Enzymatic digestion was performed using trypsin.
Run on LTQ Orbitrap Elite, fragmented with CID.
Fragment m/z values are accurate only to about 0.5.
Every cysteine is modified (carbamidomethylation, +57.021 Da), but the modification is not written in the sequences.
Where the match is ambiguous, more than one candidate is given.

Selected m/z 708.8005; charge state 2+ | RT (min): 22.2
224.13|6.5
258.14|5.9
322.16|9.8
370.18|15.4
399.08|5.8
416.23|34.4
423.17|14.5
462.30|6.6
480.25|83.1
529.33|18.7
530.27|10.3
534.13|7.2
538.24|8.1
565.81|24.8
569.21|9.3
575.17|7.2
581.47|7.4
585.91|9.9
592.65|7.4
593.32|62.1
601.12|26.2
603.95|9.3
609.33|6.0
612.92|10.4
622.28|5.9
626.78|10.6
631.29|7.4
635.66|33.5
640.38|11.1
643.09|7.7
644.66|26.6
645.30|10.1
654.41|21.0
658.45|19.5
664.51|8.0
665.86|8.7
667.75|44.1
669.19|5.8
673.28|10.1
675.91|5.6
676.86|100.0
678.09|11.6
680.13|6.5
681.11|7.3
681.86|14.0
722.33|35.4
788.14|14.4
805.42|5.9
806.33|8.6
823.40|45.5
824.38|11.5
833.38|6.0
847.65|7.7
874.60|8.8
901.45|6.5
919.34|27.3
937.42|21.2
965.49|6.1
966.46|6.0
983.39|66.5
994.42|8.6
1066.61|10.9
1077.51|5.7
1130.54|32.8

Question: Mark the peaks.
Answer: y2 322.16 | y3 423.17 | y4 480.25 | y5 593.32 | y6 722.33 | y7 823.40 | y8 983.39 | y9 1130.54 | y9^2 565.81 | y12^2 673.28 | b9 937.42 | b10 994.42 | y4-H2O 462.30 | y7-H2O 805.42 | y8-H2O 965.49 | b5-H2O 416.23 | b8-H2O 806.33 | b9-H2O 919.34 | b11-H2O 1077.51

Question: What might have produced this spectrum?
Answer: AGSAM[Oxidation]CTELGTM[Oxidation]R
Probability: 99%

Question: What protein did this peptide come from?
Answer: ABC transporter, permease protein (MXAN_3717, Q1D620, Myxococcus xanthus), residues 126 to 138.

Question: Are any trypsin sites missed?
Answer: No, none.

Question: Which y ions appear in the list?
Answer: y2, y3, y4, y5, y6, y7, y8, y9 and y12.